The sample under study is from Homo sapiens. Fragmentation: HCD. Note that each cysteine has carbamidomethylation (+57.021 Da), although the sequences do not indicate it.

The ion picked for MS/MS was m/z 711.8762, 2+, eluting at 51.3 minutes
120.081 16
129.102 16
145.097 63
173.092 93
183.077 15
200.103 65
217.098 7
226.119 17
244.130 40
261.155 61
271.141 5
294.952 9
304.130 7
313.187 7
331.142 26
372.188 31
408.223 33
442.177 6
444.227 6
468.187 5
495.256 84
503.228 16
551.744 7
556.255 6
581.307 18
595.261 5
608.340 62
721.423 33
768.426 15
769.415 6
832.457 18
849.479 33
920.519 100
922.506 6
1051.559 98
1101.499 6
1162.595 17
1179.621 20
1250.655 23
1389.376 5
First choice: TAAQMAQILSFNK, 99%
PTMs: none
Elemental formula: C62H103N17O19S
Error: +2.9 ppm
Bonds covered: 10 of 12
Organism: Homo sapiens
Ion assignments:
  120.081 imm F
  129.102 y1-H2O
  145.097 a2
  173.092 b2
  200.103 int(AQ)
  226.119 b3-H2O
  244.130 b3
  261.155 y2
  271.141 int(AAQ)
  313.187 int(AQI)
  331.142 int(AQM)
  372.188 b4
  408.223 y3
  444.227 int(MAQI)
  495.256 y4
  503.228 b5
  556.255 b6-H2O
  581.307 y10-H2O++
  608.340 y5
  721.423 y6
  832.457 y7-NH3
  849.479 y7
  920.519 y8
  1051.559 y9
  1162.595 b11
  1179.621 y10
  1250.655 y11